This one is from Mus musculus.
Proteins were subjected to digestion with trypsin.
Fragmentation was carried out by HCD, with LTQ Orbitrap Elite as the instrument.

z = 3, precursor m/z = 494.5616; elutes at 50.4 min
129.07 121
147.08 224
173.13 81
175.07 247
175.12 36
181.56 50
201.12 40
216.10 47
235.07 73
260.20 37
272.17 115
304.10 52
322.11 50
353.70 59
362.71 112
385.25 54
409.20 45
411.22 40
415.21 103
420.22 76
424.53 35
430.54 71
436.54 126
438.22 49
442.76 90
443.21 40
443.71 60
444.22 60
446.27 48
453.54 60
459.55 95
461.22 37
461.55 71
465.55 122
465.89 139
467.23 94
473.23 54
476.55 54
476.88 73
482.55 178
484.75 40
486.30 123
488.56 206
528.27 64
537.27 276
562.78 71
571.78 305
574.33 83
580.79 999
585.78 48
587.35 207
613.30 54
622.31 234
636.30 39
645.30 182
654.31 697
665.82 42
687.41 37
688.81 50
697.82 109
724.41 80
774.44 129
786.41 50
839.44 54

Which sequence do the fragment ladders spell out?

Precursor: m/z 494.5616; charge: 3+; neutral mass: 1480.663 Da.

y ions, from the C-terminus, starting at water plus a proton (19.018):
y1 175.12: +156.10 = R
y2 272.17: +97.05 = P
y3 385.25: +113.08 = L/I
y4 486.30: +101.05 = T
y5 587.35: +101.05 = T
y6 724.41: +137.06 = H
y7 839.44: +115.03 = D
Taking the last y ion from MH+ leaves 642.23 = unidentified residues

The b ions, taken from the N-terminus, build up from a proton (1.007):
b2 175.07: +174.06 = maybe S + S
b3 322.11: +147.04 = M(+15.99)

The complement of y 839.44 lies 321.13 from b 322.11: unidentified residues

Together the steps give [174.06 Da]M(ox)[321.13 Da]DHTTLPR, with each open stretch written as its mass. Leu and Ile weigh the same, so both are written L.

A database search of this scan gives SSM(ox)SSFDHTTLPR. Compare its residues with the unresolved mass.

SS accounts for the 174.06 gap (calc. 174.064).
SSF accounts for the 321.13 gap (calc. 321.132).
Calculated mass 1480.662 Da; observed 1480.663 Da.

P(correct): 99%
Labelled peaks: y(1) +R (175.12), y(2) +P (272.17), y(3) +L (385.25), y(4) +T (486.30), y(5) +T (587.35), y(6) +H (724.41), y(6)^2 (362.71), y(7) +D (839.44), y(7)^2 (420.22), y(9)^2 +SF (537.27), y(10)^2 +S (580.79), y(11)^2 +M(ox) (654.31), y(11)^3 (436.54), y(12)^2 +S (697.82), y(12)^3 (465.55), b(2) +SS (175.07), b(3) +M(ox) (322.11), y(6)-H2O^2 (353.70), y(7)-H2O^2 (411.22), y(8)-H2O^2 (484.75), y(9)-H2O^2 (528.27), y(10)-H2O^2 (571.78), y(11)-CH4SO^2 (622.31), y(11)-H2O^2 (645.30), y(12)-CH4SO^2 (665.82), y(12)-H2O^2 (688.81), b(3)-H2O (304.10), a(2) (147.08), parent-CH4SO^3 (473.23), parent-H2O^3 (488.56), internal SM(ox) (235.07), y(12)^3+i (465.89)